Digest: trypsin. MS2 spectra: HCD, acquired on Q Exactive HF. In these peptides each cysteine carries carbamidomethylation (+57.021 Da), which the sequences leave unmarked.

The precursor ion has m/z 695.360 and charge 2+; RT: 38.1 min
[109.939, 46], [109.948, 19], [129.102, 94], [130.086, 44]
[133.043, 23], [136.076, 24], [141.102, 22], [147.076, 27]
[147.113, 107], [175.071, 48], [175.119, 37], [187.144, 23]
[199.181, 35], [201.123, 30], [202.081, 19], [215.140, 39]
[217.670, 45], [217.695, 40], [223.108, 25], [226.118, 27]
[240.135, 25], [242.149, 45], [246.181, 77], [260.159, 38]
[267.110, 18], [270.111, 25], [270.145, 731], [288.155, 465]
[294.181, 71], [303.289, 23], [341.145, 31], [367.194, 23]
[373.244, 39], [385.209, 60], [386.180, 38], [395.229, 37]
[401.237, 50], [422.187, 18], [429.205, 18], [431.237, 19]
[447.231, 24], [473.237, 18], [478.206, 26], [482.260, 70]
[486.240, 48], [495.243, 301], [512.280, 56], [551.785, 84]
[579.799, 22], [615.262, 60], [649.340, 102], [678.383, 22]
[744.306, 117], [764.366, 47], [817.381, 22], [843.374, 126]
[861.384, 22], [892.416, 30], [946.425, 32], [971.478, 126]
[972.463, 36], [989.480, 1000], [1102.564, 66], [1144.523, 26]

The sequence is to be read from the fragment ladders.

With a charge of 2+, the precursor at m/z 695.360 amounts to 1388.705 Da as a neutral molecule.

y series, read from the C-terminus, beginning at water plus a proton (19.018):
y1 147.113: +128.095 = K
y2 246.181: +99.068 = V
y4 512.280: +266.099 = a gap that fits E + H (order open)
y5 649.340: +137.060 = H
y6 764.366: +115.026 = D
y7 892.416: +128.050 = Q
y8 989.480: +97.064 = P
y9 1102.564: +113.084 = L/I
Intact peptide (MH+) less the final y ion: 287.15 = a gap that fits M + R (order open)

Beginning at a proton (1.007), read the b ions from the N-terminus:
b2 175.071: +174.064 = possibly S + S
b3 288.155: +113.084 = L/I
b4 401.237: +113.082 = L/I

Partial sequence: <174.064>LLPQDH<266.099>VK. Any L could be I.

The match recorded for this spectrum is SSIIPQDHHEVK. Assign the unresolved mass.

174.064 Da is SS, whose residues add up to 174.064.
266.099 Da is HE, whose residues add up to 266.102.
Peptide mass: 1388.705 Da (calculated).

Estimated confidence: very strong, 99%
Assignments: y1-H2O 129.102, y1-NH3 130.086, a2 147.076, y1 147.113, b2 175.071, SI internal 201.123, PQ internal 226.118, y2 246.181, a3 260.159, HE internal 267.110, b3-H2O 270.145, b3 288.155, PQD internal 341.145, a4 373.244, b4 401.237, PQDH internal 478.206, y8-H2O^2 486.240, y8^2 495.243, y4 512.280, y9^2 551.785, PQDHH internal 615.262, y5 649.340, PQDHHE internal 744.306, y6 764.366, y7 892.416, y8 989.480, y9 1102.564